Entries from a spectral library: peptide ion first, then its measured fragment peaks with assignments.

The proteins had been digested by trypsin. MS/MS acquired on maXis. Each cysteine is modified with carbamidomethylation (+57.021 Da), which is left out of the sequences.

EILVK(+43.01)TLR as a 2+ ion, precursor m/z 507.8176
moz 215.141 i 359 id a2
moz 322.199 i 68
moz 330.217 i 85 id y5 2+
moz 334.175 i 77
moz 338.209 i 78 id b3-H2O
moz 350.708 i 50
moz 355.769 i 67
moz 362.789 i 51
moz 365.251 i 214
moz 384.265 i 81
moz 387.264 i 73
moz 389.250 i 181 id y3
moz 392.247 i 74
moz 399.917 i 65
moz 436.780 i 57
moz 454.831 i 54
moz 455.289 i 53 id b4
moz 455.810 i 165
moz 456.284 i 54
moz 477.304 i 70
moz 490.262 i 73
moz 517.343 i 321
moz 543.322 i 207 id y4-NH3
moz 560.347 i 312 id y4
moz 561.358 i 186
moz 565.357 i 53
moz 600.388 i 54
moz 616.420 i 67
moz 638.751 i 72
moz 641.401 i 78 id y5-H2O
moz 642.391 i 233 id y5-NH3
moz 643.331 i 79
moz 659.415 i 226 id y5
moz 660.427 i 112
moz 729.503 i 252
moz 755.468 i 166 id y6-NH3
moz 756.484 i 99
moz 761.405 i 57
moz 772.502 i 999 id y6
moz 853.564 i 77
Reliability: 0.90

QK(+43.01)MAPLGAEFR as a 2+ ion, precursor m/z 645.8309
moz 255.145 i 40
moz 266.115 i 31
moz 268.461 i 43
moz 282.156 i 59 id b2-H2O
moz 283.140 i 209 id b2-NH3
moz 286.118 i 54
moz 300.168 i 95 id b2
moz 300.192 i 39
moz 305.157 i 65 id y2-NH3
moz 321.155 i 36
moz 322.187 i 133 id y2
moz 339.197 i 35
moz 387.184 i 42
moz 395.216 i 127 id y7 2+
moz 397.152 i 198
moz 404.177 i 39
moz 414.180 i 348 id b3-NH3
moz 431.204 i 248 id b3
moz 442.210 i 91
moz 452.229 i 78
moz 467.207 i 55
moz 468.187 i 78
moz 477.239 i 37
moz 485.211 i 49
moz 485.220 i 82 id b4-NH3
moz 485.236 i 54 id b9 2+
moz 502.246 i 65 id b4
moz 523.270 i 64
moz 579.284 i 297 id y5
moz 581.306 i 33
moz 581.804 i 39 id y10 2+
moz 615.323 i 287
moz 624.330 i 95
moz 628.312 i 214
moz 636.827 i 846 id p-H2O 2+
moz 690.698 i 37
moz 692.369 i 121 id y6
moz 789.423 i 999 id y7
moz 860.461 i 474 id y8
moz 991.501 i 389 id y9
Reliability: 0.90